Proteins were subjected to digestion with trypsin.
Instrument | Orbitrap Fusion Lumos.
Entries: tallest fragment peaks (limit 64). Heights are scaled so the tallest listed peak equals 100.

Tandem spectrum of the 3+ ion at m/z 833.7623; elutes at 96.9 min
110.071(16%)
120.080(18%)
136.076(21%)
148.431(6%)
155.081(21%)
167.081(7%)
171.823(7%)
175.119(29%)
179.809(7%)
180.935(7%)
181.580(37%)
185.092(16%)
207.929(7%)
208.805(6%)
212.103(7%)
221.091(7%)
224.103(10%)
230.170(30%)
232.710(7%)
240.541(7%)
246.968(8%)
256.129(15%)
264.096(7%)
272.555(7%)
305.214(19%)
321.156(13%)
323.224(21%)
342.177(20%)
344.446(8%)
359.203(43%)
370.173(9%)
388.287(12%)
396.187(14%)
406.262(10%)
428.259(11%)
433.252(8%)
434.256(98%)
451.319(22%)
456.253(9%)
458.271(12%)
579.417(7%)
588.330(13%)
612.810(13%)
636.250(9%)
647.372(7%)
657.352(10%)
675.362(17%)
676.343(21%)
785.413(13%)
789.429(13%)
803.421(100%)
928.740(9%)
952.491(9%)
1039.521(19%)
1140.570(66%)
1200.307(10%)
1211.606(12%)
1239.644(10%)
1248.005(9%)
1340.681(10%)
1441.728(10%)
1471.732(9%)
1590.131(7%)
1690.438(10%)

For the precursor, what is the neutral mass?
2498.265 Da, found by subtracting 1.00728 from the m/z and multiplying the difference by 3.

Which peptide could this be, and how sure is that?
{"(tmtpro)-EPGSQPGTTTVTSYLSMVPSR": "almost certain, 99%"}

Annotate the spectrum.
| m/z | ion |
|---|---|
| 175.12 | y1 |
| 359.20 | y3 |
| 458.27 | y4 |
| 676.34 | y6 |
| 789.43 | y7 |
| 952.49 | y8 |
| 1039.52 | y9 |
| 1140.57 | y10 |
| 1239.64 | y11 |
| 1340.68 | y12 |
| 1441.73 | y13 |
| 434.26 | b1 |
| 588.33 | b3 |
| 675.36 | b4 |
| 803.42 | b5 |
| 342.18 | y3-17 |
| 657.35 | b4-18 |
| 785.41 | b5-18 |
| 406.26 | a1 |
| 155.08 | internal PG |
| 167.08 | internal PS-18 |
| 185.09 | internal PS |
| 256.13 | internal PGT |
| 370.17 | internal PGSQ |
| 136.08 | immonium Y |
| 305.21 | intact tag |

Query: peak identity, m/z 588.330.
m/z 588.330 is assigned as b3, that is, the first 3 residues (EPG), charge 1+.

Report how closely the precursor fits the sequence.
We calculate m/z 833.7622, so the error is +0.1 ppm.

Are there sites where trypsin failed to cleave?
Missed sites: 0.